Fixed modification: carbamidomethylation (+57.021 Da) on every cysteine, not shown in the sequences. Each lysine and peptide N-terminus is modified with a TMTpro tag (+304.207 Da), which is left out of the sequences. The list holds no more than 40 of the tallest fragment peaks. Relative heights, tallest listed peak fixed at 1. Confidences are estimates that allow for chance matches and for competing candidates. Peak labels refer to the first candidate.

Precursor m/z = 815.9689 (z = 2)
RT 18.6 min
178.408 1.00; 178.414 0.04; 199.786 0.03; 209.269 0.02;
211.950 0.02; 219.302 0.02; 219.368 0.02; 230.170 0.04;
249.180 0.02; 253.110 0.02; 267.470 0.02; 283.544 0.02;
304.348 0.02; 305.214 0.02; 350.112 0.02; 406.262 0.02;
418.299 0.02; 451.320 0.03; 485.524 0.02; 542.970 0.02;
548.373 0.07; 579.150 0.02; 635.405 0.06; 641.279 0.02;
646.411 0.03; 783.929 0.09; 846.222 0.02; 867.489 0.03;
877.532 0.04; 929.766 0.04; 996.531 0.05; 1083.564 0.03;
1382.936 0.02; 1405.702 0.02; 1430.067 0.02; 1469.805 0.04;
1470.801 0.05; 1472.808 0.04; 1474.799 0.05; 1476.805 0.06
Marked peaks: 451.320 (y1+ +K); 548.373 (y2+ +P); 635.405 (y3+ +S); 877.532 (y5+ +LE); 406.262 (b1+ +T); 867.489 (b5+); 996.531 (b6+ +E); 1083.564 (b7+ +S); 305.214 (whole tag)
What it could be:
- TQGYLESPK (confidence 90%)
Modifications: only the fixed ones; Error: +0.6 ppm; Explained intensity: 15%; Protein: Cyclic AMP-dependent transcription factor ATF-7 (ATF7, P17544); Protein positions: 407-415; Protein's organism: Homo sapiens; Measured neutral mass: 1629.923 Da; Order taken from the database: Q2-Y4

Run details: The sample analysed here came from Homo sapiens. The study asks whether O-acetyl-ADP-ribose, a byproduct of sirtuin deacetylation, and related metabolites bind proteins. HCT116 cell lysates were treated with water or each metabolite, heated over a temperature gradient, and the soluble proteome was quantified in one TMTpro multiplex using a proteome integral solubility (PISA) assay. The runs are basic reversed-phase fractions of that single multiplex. Experimental condition: strain: HCT116; material: cell lysate; extract: soluble fraction after 48-58 °C heat gradient; multiplexed treatments: water control, O-acetyl-ADP-ribose, ADP-ribose, nicotinamide, NAD, AMP (1 mM each). The protease here was trypsin. Fragmentation was carried out by HCD, with Orbitrap Fusion Lumos as the instrument.